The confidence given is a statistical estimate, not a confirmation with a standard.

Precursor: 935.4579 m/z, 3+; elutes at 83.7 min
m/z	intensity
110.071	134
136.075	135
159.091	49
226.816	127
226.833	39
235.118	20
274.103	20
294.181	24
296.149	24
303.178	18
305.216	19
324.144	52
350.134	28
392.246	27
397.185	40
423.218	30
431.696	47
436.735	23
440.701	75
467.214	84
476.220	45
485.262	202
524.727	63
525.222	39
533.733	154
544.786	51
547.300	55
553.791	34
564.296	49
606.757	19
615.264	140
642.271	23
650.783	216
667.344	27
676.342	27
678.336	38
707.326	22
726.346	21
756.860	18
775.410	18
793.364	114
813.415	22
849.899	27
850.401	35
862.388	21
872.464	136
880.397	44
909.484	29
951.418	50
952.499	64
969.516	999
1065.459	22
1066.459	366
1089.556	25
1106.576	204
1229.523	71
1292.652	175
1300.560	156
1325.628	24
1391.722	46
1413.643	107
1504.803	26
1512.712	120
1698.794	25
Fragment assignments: y3 +AGR 303.178 | y5 +ML 547.300 | y6 +E 676.342 | y7 +V 775.410 | y8 +P 872.464 | y8²⁺ 436.735 | y9 +P 969.516 | y9²⁺ 485.262 | y10 +H 1106.576 | y10²⁺ 553.791 | y11 +W 1292.652 | y12 +V 1391.722 | y13 +L 1504.803 | b1 +[+304.2071]-S 392.246 | b3 +GD 564.296 | b4 +N 678.336 | b5 +D 793.364 | b6 +S 880.397 | b8 +AD 1066.459 | b9 +Y 1229.523 | b10 +A 1300.560 | b11 +L 1413.643 | b12 +V 1512.712 | b13 +W 1698.794 | y9-NH3 952.499 | y10-NH3 1089.556 | y10-H2O²⁺ 544.786 | b6-H2O 862.388 | HP internal 235.118 | DSA internal 274.103 | PPV internal 294.181 | WH-CO internal 296.149 | WH internal 324.144 | ADY internal 350.134 | PPVEML internal 667.344 | Imm-H 110.071 | Imm-Y 136.075 | Imm-W 159.091 | whole tag 305.216
ID: [+304.2071]-SGDNDSADYALVWHPPVEMLAGR (near certain, 99%)
Modifications: a TMTpro tag on the N-terminus
Chemical formula: C117[13C]7H187N31[15N]2O39S
Calculated monoisotopic mass: 2803.3560 Da
Error: -1.5 ppm
Order not fixed by the main ion series: G2-D3, A7-D8, M19-L20, A21-R23

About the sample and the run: Digest: trypsin. Acquisition was done on Orbitrap Fusion Lumos.